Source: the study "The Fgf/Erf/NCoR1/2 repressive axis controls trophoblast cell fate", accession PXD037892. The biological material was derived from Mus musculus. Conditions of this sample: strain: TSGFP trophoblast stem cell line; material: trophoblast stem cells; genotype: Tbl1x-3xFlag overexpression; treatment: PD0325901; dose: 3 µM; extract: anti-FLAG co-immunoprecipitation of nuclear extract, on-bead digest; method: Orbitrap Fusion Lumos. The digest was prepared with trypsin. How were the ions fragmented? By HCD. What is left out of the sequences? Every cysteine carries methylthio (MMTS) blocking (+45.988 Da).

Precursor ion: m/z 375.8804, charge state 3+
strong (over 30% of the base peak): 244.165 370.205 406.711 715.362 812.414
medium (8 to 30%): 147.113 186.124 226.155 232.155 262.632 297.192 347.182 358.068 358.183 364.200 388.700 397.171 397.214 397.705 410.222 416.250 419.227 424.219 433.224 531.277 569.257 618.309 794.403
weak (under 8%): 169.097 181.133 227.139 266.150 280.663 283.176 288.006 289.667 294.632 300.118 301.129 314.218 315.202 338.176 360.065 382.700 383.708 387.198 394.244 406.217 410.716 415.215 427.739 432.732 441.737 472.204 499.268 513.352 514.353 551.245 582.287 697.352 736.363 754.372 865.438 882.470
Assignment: KGKPPSDTAPK 0.99
Molecular formula: C49H84N14O16; Precursor mass error: +0.4 ppm; Explained intensity: 74%; Protein match: DNA topoisomerase 2-beta (Top2b, Q64511); Taxon: Mus musculus; Neutral mass: 1124.619 Da
Fragment assignments: y1 at 147.113, y2 at 244.165, y3 at 315.202, y4 at 416.250, y5 at 531.277, y6 at 618.309, y7 at 715.362, y7++ at 358.183, y8 at 812.414, y8++ at 406.711, y10++ at 499.268, b2 at 186.124, b3 at 314.218, b8++ at 406.217, b9 at 882.470, b9++ at 441.737, y2-H2O at 226.155, y2-NH3 at 227.139, y7-H2O at 697.352, b2-NH3 at 169.097, b3-NH3 at 297.192, b4-NH3 at 394.244, b6-NH3++ at 289.667, b7-NH3++ at 347.182, b8-NH3 at 794.403, b8-H2O++ at 397.214, b8-NH3++ at 397.705, b9-NH3 at 865.438, b9-H2O++ at 432.732, b9-NH3++ at 433.224, p-NH3+++ at 370.205, internal-GKP at 283.176, internal-PSD at 300.118, internal-PPSD at 397.171, internal-PSDTA at 472.204, internal-PPSDTA at 569.257